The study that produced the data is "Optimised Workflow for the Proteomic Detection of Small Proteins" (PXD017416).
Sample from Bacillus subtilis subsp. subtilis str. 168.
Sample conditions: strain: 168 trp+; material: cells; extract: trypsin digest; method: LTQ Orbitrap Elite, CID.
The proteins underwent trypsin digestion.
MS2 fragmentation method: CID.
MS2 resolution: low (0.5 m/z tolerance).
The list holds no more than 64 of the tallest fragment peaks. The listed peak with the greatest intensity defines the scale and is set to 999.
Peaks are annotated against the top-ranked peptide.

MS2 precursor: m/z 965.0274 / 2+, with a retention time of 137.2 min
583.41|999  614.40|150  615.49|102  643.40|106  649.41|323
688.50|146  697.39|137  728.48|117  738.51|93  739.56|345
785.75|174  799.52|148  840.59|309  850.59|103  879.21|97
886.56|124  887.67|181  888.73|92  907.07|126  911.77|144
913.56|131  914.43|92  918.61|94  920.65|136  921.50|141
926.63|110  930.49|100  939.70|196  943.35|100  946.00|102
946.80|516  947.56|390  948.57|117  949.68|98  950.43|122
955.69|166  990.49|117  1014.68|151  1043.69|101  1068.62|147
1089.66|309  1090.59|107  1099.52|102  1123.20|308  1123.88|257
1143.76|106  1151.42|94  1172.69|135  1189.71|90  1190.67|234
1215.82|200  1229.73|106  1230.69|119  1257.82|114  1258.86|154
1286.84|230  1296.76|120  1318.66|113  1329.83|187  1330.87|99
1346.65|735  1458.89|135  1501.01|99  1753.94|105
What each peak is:
* 583.41 = y5
* 739.56 = y7
* 840.59 = y8
* 939.70 = y9
* 1068.62 = y10
* 1215.82 = y11
* 1286.84 = y12
* 1501.01 = y14
* 643.40 = b7
* 990.49 = b10
* 1089.66 = b11
* 1190.67 = b12
* 1346.65 = b14
* 1172.69 = b12-H2O
* 1229.73 = b13-H2O
* 1090.59 = b11 isotope
Match: (+57.02)-TGGGVDVAFEVTGVPVVLR - 35%